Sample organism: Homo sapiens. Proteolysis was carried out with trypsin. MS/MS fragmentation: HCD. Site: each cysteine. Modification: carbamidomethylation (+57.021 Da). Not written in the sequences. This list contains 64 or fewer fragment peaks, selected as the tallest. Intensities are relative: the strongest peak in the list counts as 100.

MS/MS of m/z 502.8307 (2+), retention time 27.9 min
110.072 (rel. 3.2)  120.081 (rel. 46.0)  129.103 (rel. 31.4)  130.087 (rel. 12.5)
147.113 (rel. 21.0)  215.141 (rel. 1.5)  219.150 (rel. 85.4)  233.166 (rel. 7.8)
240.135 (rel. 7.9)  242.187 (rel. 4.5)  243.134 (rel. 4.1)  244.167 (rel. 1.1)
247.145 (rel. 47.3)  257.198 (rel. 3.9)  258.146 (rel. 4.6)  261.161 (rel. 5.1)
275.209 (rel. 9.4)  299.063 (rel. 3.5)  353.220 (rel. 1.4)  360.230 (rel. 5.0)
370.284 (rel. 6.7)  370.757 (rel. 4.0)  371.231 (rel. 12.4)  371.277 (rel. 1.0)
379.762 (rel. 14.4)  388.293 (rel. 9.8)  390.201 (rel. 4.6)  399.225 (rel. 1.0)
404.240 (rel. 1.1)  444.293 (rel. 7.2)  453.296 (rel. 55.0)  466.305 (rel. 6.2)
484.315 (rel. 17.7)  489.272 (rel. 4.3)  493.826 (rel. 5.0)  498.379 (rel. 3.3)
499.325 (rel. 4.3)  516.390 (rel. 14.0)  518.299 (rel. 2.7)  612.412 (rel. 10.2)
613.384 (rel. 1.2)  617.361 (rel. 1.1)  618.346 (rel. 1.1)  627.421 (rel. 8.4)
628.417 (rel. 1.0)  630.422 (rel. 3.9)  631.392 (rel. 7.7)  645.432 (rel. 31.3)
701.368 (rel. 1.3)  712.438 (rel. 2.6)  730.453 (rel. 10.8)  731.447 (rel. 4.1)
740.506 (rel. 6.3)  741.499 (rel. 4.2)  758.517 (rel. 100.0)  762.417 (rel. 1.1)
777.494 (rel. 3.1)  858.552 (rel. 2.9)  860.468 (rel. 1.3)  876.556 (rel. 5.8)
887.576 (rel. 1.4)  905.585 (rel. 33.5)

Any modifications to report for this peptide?
No, none to report.

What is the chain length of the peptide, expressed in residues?
The peptide has 8 residues.

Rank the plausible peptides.
VFLEKLKK 0.99

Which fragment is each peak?
120.081,immonium F
129.103,y_1-H2O
130.087,y_1-NH3
147.113,y_1
215.141,internal LE-CO
219.150,a_2
233.166,internal FL-CO
240.135,internal EK-H2O
242.187,internal KL
243.134,internal LE
247.145,b_2
257.198,y_2-H2O
258.146,internal EK
261.161,internal FL
275.209,y_2
353.220,internal LEK-H2O
360.230,b_3
370.284,y_3-H2O
370.757,y_6-H2O++
371.231,internal LEK
379.762,y_6++
388.293,y_3
390.201,internal FLE
444.293,y_7-H2O++
453.296,y_7++
484.315,internal LEKL
489.272,b_4
493.826,precursor-H2O++
498.379,y_4-H2O
499.325,internal EKLK
516.390,y_4
518.299,internal FLEK
627.421,y_5-H2O
645.432,y_5
712.438,b_6-H2O
730.453,b_6
740.506,y_6-H2O
758.517,y_6
858.552,b_7
887.576,y_7-H2O
905.585,y_7

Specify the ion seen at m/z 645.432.
The m/z 645.432 peak is y_5, meaning the last 5 residues (EKLKK), charge 1+.

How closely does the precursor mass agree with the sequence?
Error in ppm: +3.8 (calculated m/z 502.8288).

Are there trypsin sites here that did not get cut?
2, namely after K5 and K7.

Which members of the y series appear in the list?
y1, y2, y3, y4, y5, y6 and y7.